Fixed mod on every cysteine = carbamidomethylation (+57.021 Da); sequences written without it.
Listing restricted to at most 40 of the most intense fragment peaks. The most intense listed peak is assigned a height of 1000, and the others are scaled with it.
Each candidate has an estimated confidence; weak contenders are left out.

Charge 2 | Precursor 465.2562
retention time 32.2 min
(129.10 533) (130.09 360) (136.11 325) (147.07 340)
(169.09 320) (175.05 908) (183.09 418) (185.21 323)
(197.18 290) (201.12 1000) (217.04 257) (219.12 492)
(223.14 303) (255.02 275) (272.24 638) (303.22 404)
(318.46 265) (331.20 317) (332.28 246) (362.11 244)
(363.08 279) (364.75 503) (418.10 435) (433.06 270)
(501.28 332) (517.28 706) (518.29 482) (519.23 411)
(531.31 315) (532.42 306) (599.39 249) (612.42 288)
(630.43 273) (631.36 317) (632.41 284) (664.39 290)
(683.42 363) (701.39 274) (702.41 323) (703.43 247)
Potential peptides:
1. EVALADGVR | secure
Modifications: none
Chemical formula: C39H68N12O14
Calculated mass: 928.4978 Da
Bond coverage: 5 of 8
Protein: Glutamine synthetase (glnA, A0R083)
Position in protein: 220-228
Ion assignments:
y(1) 175.05
a(2) 201.12
a(3) 272.24
y(3) 331.20
y(5) 517.28
b(6) 599.39
y(6)-H2O 612.42
y(6) 630.43
y(7) 701.39

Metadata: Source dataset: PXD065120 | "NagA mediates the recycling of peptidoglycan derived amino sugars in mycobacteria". The biological source of the sample is Mycolicibacterium smegmatis. The digestion used trypsin. Instrument | Orbitrap Fusion. Fragment m/z values are accurate only to about 0.5.